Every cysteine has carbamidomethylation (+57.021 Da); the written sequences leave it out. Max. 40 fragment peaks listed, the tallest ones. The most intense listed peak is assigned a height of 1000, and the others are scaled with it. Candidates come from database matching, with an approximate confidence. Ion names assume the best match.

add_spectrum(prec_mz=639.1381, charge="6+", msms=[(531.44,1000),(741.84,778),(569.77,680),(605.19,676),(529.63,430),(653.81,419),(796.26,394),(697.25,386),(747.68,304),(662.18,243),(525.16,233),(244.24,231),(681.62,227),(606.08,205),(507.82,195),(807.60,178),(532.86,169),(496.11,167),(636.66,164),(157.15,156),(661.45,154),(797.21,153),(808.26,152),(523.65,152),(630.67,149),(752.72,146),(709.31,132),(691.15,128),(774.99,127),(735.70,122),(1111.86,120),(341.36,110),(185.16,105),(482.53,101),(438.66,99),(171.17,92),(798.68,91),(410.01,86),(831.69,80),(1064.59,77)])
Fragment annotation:
  244.24 y2
  681.62 y6
  341.36 y6^2+
  569.77 y10^2+
  605.19 y11^2+
  661.45 y12^2+
  697.25 y13^2+
  796.26 y15^2+
  185.16 b2
  438.66 b8^2+
  157.15 a2 or b3^2+
  410.01 y7^2+ or b4-17
  496.11 y9^2+ or b5-18
Top hit: SPQNSHSHSTPSSSVRPNS[Phospho]PSPTALAFGDHPIVQPK with an M+1 precursor (confidence 20%); or SPQNSHSHSTPSSSVRPNSPS[Phospho]PTALAFGDHPIVQPK with an M+1 precursor (confidence 20%); or SPQNSHSHST[Phospho]PSSSVRPNSPSPTALAFGDHPIVQPK with an M+1 precursor (confidence 15%); or S[Phospho]PQNSHSHSTPSSSVRPNSPSPTALAFGDHPIVQPK with an M+1 precursor (confidence 10%)
Observed mass: 3828.785 Da (M+1 peak)

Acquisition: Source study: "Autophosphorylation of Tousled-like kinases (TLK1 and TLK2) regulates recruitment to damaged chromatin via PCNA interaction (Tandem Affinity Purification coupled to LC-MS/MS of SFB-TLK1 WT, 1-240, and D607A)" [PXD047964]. Sample origin: Homo sapiens. Sample details: strain: HEK293T; material: cells; treatment: tandem affinity purification with SFB-TLK1 bait; extract: streptavidin and S-protein affinity purified complexes. Protease: trypsin. The instrument in this experiment was Orbitrap Fusion Lumos. MS2 resolution: low (0.5 m/z tolerance).